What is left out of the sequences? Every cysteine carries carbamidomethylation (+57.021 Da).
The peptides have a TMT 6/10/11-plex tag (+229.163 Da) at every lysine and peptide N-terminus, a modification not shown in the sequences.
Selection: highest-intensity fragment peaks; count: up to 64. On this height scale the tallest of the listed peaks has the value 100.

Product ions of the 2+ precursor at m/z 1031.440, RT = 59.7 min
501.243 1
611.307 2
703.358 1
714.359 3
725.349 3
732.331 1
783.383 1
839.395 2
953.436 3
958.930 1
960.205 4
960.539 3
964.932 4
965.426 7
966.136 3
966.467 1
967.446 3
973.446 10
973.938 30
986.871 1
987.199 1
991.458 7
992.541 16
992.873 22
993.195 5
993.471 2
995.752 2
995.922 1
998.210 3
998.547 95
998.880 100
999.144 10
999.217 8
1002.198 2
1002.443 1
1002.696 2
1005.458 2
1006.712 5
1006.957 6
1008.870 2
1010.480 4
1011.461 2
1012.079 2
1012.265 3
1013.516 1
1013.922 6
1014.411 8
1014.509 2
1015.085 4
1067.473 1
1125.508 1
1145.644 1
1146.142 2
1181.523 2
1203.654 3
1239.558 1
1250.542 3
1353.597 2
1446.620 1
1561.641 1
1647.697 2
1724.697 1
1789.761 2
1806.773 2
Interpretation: SMYNNNNNS(ph)NVYYR
Probability: 90%
Alternatives: none found
Molecular formula: C81[13C]4H126N24[15N]O31PS | Calculated monoisotopic mass: 2060.8614 Da | Intensity explained: 7% | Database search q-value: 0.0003 | Observed mass: 2060.865 Da | Residues the ladder does not order: S1-Y3, N10-V11, Y13-R14
Peaks accounted for:
y3 501.243
b3 611.307
y5 714.359
b4 725.349
y6-H3PO4 783.383
b5 839.395
b6 953.436
y8-H3PO4 1011.461
b7 1067.473
y9-H3PO4 1125.508
b8 1181.523
y10-H3PO4 1239.558
b9-H3PO4 1250.542
y11-H3PO4 1353.597
b11 1561.641
y13-H3PO4 1647.697
b12 1724.697

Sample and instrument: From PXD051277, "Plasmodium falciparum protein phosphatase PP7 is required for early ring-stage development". The biological material was derived from Plasmodium falciparum 3D7. Enzymatic digestion was performed using trypsin. Fragmentation: CID; instrument: Orbitrap Eclipse.